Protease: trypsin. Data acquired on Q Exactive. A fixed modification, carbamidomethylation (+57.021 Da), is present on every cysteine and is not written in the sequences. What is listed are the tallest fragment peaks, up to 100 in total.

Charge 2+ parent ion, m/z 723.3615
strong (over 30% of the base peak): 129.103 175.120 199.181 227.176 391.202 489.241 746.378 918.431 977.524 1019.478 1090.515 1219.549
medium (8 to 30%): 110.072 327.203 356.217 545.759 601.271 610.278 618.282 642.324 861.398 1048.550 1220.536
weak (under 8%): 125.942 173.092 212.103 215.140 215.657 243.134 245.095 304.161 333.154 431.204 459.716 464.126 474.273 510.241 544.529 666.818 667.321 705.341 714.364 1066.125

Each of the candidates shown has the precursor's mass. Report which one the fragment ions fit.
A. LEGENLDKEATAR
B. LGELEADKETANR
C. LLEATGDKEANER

Choose C, LLEATGDKEANER.

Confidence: 0.99
Interpreted peaks: {"int AT": 173.09, "y1": 175.12, "a2": 199.18, "int LE-CO": 215.14, "b2": 227.18, "int LE": 243.13, "y2": 304.16, "b3": 356.22, "y7 2+": 431.20, "y8 2+": 459.72, "y4": 489.24, "y9 2+": 510.24, "y10 2+": 545.76, "y11-H2O 2+": 601.27, "y11 2+": 610.28, "y5": 618.28, "y12 2+": 666.82, "y12 2+ isotope": 667.32, "parent-H2O 2+": 714.36, "y6": 746.38, "y7": 861.40, "y8": 918.43, "y9": 1019.48, "y10": 1090.52, "y11": 1219.55}